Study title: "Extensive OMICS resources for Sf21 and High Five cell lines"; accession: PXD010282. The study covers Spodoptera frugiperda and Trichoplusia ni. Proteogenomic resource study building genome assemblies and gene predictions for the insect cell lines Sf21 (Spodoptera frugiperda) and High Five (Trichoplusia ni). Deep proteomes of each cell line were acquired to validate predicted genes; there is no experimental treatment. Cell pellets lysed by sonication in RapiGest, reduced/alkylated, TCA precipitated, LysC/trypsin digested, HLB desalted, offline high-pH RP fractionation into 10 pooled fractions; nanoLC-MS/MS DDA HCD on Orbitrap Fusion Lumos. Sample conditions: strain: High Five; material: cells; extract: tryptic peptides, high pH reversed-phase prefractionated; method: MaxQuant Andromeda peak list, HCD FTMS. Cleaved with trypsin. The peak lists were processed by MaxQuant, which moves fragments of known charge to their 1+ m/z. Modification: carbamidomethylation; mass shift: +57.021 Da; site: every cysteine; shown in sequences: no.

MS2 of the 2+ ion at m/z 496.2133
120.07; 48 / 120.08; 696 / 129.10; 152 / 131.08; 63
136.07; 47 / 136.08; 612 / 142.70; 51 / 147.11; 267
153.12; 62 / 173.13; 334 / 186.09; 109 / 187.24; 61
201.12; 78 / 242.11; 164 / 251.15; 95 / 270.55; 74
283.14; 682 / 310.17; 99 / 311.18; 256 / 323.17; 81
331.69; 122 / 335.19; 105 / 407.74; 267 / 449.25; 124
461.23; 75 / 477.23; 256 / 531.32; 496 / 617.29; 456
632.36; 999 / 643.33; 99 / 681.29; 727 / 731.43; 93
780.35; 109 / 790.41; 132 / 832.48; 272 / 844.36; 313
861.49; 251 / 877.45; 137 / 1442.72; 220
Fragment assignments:
ion	m/z
y6	681.29
F immonium	120.08
a2	283.14
Y immonium	136.08
y6-CH4SO	617.29
y7	844.36
y1	147.11
y4	477.23
y1-H2O	129.10
y7-CH4SO	780.35
Candidate peptides: {"FYGM[+15.9949]TNDK": "almost certain, 98%"}
Monoisotopic mass: 990.4117 Da; Error: +0.4 ppm; Explained intensity: 46%; Neutral mass: 990.412 Da; Order not fixed by the main ion series: G3-M4, T5-D7